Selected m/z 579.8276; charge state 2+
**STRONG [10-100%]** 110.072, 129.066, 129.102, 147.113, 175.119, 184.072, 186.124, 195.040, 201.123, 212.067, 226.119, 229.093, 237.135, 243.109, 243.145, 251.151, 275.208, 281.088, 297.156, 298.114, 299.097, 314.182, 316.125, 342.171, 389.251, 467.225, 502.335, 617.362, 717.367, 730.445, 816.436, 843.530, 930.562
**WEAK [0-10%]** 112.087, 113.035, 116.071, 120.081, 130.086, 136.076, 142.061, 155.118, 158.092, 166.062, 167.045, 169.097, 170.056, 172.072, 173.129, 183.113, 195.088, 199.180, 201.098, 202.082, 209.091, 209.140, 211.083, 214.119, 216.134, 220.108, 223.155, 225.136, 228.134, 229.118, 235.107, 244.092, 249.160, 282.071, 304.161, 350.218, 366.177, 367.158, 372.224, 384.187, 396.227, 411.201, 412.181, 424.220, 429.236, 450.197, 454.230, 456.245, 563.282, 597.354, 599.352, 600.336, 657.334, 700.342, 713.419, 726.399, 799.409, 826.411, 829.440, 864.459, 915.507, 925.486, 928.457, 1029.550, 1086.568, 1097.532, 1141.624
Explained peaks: 229.093: b2 | 129.102: y1-H2O | 730.445: y6 | 212.067: b2-NH3 | 617.362: y5 | 298.114: b3-H2O | 930.562: y8 | 389.251: y3 | 502.335: y4 | 843.530: y7 | 316.125: b3 | 275.208: y2 | 147.113: y1 | 299.097: b3-NH3 | 130.086: y1-NH3 | 372.224: y3-NH3 | 429.236: int SLID | 201.098: a2 | 600.336: y5-NH3 | 411.201: b4-H2O | 713.419: y6-NH3 | 412.181: b4-NH3 | 456.245: int IDIN | 599.352: y5-H2O | 211.083: b2-H2O
Best candidate: NNSLIDINKK (confidence 0.99)
Monoisotopic mass: 1157.6404 Da | Mass error: +0.2 ppm | Matched intensity: 32% | Bond coverage: 8 of 9 | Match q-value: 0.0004 | Species: Spodoptera frugiperda | Neutral mass: 1157.641 Da

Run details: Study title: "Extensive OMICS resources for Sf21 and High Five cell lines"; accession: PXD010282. Species listed for the study: Spodoptera frugiperda and Trichoplusia ni. Recorded for this sample: strain: Sf21; material: cells; extract: tryptic peptides, high pH reversed-phase prefractionated; method: MaxQuant Andromeda peak list, HCD FTMS. Proteins were digested with trypsin. Processing: isotope clusters collapsed and converted to charge 1; other peaks left as measured.